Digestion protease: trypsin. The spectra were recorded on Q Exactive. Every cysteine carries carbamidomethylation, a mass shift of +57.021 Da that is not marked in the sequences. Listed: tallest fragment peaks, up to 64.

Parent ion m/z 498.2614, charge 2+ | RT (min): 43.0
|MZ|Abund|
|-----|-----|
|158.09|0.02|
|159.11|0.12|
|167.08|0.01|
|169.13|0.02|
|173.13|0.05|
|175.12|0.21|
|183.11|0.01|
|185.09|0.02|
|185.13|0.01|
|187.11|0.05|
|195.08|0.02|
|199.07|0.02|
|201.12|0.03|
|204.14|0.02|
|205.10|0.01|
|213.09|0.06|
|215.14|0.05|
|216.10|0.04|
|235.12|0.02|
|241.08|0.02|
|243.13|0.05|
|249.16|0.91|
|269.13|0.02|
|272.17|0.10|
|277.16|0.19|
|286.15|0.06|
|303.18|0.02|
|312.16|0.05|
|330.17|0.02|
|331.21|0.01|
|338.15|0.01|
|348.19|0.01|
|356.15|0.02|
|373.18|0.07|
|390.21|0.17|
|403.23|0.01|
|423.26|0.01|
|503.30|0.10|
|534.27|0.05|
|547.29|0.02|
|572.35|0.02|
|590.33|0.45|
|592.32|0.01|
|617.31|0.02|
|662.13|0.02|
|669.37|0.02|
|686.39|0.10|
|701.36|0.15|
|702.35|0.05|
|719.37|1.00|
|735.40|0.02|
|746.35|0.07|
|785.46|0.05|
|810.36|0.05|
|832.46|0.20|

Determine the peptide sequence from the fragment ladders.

The precursor, m/z 498.2614 with charge state 2+, has neutral mass 994.508 Da.

We read the y series from the C-terminus, starting from water plus a proton (19.018):
y1 175.12: +156.10 = R
y2 303.18: +128.06 = Q
y3 390.21: +87.03 = S
y4 503.30: +113.09 = L/I
y5 590.33: +87.03 = S
y6 719.37: +129.04 = E
y7 832.46: +113.09 = L/I
Last y ion to whole peptide (MH+): 163.06 = Y

The matched sequence, YLESISQR, has a theoretical mass of 994.508 Da. Note that the steps do not separate L from I.

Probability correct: 0.99
Assigned peaks: 158.09 y1-17; 173.13 int. SI-28; 175.12 y1; 183.11 int. SI-18; 201.12 int. SI; 215.14 int. LE-28; 216.10 int. SQ; 243.13 int. LE; 249.16 a2; 277.16 b2; 286.15 y2-17; 303.18 y2; 312.16 int. LES-18; 330.17 int. LES; 373.18 y3-17; 390.21 y3; 503.30 y4; 590.33 y5; 701.36 y6-18; 702.35 y6-17; 719.37 y6; 832.46 y7